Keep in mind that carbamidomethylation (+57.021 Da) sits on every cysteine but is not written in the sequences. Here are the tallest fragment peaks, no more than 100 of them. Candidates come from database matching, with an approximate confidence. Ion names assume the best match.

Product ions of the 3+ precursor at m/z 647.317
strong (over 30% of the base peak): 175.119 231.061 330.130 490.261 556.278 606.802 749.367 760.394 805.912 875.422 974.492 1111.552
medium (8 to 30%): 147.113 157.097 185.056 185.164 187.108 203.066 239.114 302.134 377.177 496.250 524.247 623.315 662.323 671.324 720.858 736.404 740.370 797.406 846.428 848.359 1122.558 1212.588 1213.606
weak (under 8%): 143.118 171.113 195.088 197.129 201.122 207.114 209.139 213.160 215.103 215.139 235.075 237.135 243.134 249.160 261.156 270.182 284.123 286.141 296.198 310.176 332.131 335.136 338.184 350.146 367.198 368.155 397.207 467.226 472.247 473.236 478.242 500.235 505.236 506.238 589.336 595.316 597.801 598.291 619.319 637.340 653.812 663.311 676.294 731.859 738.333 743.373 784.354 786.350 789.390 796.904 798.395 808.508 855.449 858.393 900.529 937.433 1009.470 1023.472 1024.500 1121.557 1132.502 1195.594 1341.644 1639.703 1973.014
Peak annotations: y1+ +R (175.119) | y3+ +SD (377.177) | y4+ +I (490.261) | y5+ +V (589.336) | y7+ +NG (760.394) | y8+ +D (875.422) | y9+ +V (974.492) | y10+ +H (1111.552) | y10++ (556.278) | y11+ +T (1212.588) | y11++ (606.802) | y12+ +E (1341.644) | y12++ (671.324) | y13++ +V (720.858) | y14++ +G (749.367) | y15++ +L (805.912) | y16++ +V (855.449) | b2+ +DD (231.061) | b3+ +V (330.130) | b5+ +LG (500.235) | y4-H2O+ (472.247) | y4-NH3+ (473.236) | y7-NH3+ (743.373) | y8-NH3+ (858.393) | y11-H2O++ (597.801) | y11-NH3++ (598.291) | y12-H2O++ (662.323) | y14-H2O++ (740.370) | y15-H2O++ (796.904) | a2+ (203.066) | a3+ (302.134) | internal-LG-CO (143.118) | internal-GV (157.097) | internal-LG (171.113) | internal-VL-CO (185.164) | internal-DV-CO (187.108) | internal-IS (201.122) | internal-HV-CO (209.139) | internal-VL (213.160) | internal-DV (215.103) | internal-HV (237.135) | internal-TH (239.114) | internal-VLG (270.182) | internal-GVE (286.141) | internal-THV (338.184) | internal-ETH-H2O (350.146) | internal-ETH (368.155) | internal-VETH (467.226)
Peptide call: DDVLGVETHVDNGVISDR
P(correct): 99%
Lower-ranked matches: -
Elemental formula: C80H130N24O32 | Calculated mass: 1938.9283 Da | Protein's organism: Bdellovibrio bacteriovorus | Observed mass: 1938.929 Da | Order not fixed by the main ion series: N12-G13, S16-D17

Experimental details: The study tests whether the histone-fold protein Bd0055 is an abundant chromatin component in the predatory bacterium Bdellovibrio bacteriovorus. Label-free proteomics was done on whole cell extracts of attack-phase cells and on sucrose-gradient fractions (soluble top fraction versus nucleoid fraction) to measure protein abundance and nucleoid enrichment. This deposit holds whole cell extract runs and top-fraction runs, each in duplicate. Whole cell extracts or sucrose-gradient fractions digested with LysC/trypsin (iST PreOmics kit); nano-LC C18 with DMSO/formic acid gradients; data-dependent positive mode on Q Exactive (HCD) or LTQ Orbitrap Velos (CID); MaxQuant label-free quantification. The sample: organism: Bdellovibrio bacteriovorus; material: cells; extract: whole cell extract; method: Q Exactive, HCD, 120 min gradient. Peptides were produced with trypsin as the protease. These are HCD spectra.